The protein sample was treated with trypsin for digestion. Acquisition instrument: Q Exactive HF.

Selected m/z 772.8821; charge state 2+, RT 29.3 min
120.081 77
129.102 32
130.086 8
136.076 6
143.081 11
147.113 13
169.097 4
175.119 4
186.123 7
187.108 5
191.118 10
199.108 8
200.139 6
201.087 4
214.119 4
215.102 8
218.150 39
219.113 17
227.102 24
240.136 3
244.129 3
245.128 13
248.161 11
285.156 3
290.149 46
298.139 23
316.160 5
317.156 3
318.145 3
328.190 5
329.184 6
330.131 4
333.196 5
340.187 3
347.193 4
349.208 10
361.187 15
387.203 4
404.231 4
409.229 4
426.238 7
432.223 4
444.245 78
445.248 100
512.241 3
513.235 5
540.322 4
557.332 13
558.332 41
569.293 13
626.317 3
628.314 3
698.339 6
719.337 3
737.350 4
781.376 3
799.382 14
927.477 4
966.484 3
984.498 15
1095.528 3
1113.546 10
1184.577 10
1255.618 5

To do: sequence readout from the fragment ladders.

The precursor m/z of 772.8821 at charge 2+ translates to a neutral mass of 1543.750 Da.

The y series is read from the C-terminus and starts from water plus a proton (19.018):
y1 147.113: +128.095 = K
y2 248.161: +101.048 = T
y3 349.208: +101.047 = T
y5 569.293: +220.085 = a gap that could be G + Y
y6 698.339: +129.046 = E
y7 799.382: +101.043 = T
y8 927.477: +128.095 = K
y9 984.498: +57.021 = G
y10 1113.546: +129.048 = E
y11 1184.577: +71.031 = A
y12 1255.618: +71.041 = A
Final y -> MH+: 289.14 = a stretch that the mass alone does not identify

b ladder as read from the N-terminus, with a proton (1.007) as the base:
b2 143.081: +142.074 = perhaps A + A
b3 290.149: +147.068 = F
b4 361.187: +71.038 = A
b5 432.223: +71.036 = A

Partial sequence: <142.074>FAAEGKTE<220.085>TTK.

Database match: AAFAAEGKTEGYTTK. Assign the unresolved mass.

Gap 142.074 -> AA (142.074)
Gap 220.085 -> GY (220.085)
Its calculated mass is 1543.752 Da, and the precursor gives 1543.750.

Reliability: 99%
Matched peaks: 147.11 is y_1; 248.16 is y_2; 349.21 is y_3; 569.29 is y_5; 698.34 is y_6; 799.38 is y_7; 927.48 is y_8; 984.50 is y_9; 1113.55 is y_10; 1184.58 is y_11; 1255.62 is y_12; 628.31 is y_12++; 143.08 is b_2; 290.15 is b_3; 361.19 is b_4; 432.22 is b_5; 129.10 is y_1-H2O; 130.09 is y_1-NH3; 781.38 is y_7-H2O; 966.48 is y_9-H2O; 1095.53 is y_10-H2O; 404.23 is a_5; 120.08 is imm(F); 136.08 is imm(Y)